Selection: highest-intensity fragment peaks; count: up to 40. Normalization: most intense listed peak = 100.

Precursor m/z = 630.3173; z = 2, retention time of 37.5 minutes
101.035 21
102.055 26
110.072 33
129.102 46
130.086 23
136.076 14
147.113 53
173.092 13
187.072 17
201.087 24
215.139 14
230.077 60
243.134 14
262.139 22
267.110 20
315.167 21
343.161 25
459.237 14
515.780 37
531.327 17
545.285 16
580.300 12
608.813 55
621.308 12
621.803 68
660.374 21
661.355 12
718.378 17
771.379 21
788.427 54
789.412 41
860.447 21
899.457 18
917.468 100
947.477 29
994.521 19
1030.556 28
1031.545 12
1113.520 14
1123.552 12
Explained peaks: {"y7": 917.47, "parent-NH3++": 621.80, "b2": 230.08, "y6": 788.43, "y1": 147.11, "y1-H2O": 129.10, "y8++": 515.78, "y8": 1030.56, "imm(E)": 102.06, "b3": 343.16, "y1-NH3": 130.09, "y2": 262.14, "a3": 315.17, "b1": 101.04, "y5": 660.37, "y7-H2O": 899.46, "y4": 531.33, "b9": 1113.52, "y7++": 459.24, "internal EI": 243.13, "internal EI-CO": 215.14, "parent-H2O++": 621.31, "y9++": 580.30}
Possible peptides:
1. (carb)-GEIEQERIDK, possible
2. (carb)-GEIEQERLDK, possible
The sequence fits with Ile and with Leu.

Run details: The sample analysed here came from Mus musculus. Sample details: strain: C57BL/10J; extract: SDS lysate, MED FASP LysC and trypsin digest. Protease for the digest: trypsin. The measurements used Q Exactive HF as the mass spectrometer and HCD for fragmentation.